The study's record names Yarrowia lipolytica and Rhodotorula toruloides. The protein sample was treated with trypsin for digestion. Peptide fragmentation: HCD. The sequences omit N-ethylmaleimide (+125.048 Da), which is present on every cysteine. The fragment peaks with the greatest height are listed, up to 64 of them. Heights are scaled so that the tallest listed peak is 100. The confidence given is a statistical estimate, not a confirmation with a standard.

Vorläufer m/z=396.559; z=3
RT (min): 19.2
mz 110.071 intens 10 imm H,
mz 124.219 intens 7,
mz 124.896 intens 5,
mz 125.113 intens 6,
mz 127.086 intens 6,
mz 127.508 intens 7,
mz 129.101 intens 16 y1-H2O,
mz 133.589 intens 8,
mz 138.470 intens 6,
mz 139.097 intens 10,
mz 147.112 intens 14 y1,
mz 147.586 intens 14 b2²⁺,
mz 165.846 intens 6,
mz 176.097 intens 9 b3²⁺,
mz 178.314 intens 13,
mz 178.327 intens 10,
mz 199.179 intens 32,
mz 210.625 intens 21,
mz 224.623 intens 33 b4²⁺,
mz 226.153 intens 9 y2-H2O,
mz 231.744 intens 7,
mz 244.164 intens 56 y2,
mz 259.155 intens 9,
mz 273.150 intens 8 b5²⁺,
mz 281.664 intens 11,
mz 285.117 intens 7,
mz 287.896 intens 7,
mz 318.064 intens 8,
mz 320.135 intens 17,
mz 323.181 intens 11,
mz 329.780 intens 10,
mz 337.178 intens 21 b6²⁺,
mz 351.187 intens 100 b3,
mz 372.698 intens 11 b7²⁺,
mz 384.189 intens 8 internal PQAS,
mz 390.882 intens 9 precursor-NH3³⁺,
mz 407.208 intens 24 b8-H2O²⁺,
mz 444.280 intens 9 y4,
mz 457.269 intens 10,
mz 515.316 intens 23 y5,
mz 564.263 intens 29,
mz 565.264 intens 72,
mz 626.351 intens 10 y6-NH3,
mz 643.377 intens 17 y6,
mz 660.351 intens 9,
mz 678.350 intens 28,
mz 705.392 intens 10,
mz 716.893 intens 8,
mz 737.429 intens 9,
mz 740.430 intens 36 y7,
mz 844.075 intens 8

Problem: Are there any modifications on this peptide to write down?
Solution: No.

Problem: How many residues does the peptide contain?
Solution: The peptide is 11 residues long.

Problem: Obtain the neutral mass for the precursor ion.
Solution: 1186.655 Da = 3 × (m/z − 1.00728).

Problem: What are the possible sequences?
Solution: RHGPPQASLPK
Reliability: near certain, 99%

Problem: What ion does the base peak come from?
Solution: m/z 351.187, ion b3, the first 3 residues (RHG), charge 1+.

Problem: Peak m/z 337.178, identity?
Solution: m/z 337.178 is labelled b6²⁺, which refers to the first 6 residues (RHGPPQ), charge 2+.